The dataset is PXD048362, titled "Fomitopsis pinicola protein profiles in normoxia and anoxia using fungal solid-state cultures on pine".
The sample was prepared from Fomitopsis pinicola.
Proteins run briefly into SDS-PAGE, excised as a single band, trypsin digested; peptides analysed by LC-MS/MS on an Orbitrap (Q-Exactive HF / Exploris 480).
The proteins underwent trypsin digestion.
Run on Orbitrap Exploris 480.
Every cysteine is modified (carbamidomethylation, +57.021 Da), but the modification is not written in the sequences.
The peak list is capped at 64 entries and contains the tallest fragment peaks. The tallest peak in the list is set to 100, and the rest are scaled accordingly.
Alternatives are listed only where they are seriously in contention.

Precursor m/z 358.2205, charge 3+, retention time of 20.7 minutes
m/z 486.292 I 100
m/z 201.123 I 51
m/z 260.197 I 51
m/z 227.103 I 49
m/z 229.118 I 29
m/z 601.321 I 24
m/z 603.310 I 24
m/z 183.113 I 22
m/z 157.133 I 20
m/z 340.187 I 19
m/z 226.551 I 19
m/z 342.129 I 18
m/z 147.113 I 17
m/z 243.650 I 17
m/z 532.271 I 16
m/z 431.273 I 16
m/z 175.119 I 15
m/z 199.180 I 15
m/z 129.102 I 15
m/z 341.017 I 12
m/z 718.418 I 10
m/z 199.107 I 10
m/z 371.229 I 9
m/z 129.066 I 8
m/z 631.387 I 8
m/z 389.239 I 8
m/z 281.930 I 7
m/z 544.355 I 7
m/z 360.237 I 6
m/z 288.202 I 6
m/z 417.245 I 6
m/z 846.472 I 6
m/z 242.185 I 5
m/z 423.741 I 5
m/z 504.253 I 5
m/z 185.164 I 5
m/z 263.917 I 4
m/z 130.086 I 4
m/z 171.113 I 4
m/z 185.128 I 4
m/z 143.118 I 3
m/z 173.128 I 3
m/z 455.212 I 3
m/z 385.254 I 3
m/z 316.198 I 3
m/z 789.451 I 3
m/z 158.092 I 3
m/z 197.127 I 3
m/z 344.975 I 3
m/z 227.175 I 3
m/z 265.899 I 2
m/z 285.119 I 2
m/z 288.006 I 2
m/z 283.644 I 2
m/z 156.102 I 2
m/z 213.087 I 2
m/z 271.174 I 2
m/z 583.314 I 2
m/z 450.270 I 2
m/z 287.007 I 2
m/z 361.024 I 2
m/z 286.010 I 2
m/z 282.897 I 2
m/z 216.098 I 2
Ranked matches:
- IIGASSIAGKR - very likely, 90%
Share of listed intensity explained: 13% | Neutral mass: 1071.640 Da
Identified fragments:
y1 175.119
y3 360.237
y4 431.273
y5 544.355
y6 631.387
y6++ 316.198
y7 718.418
y8 789.451
y9 846.472
y9++ 423.741
b2 227.175
y1-NH3 158.092
a2 199.180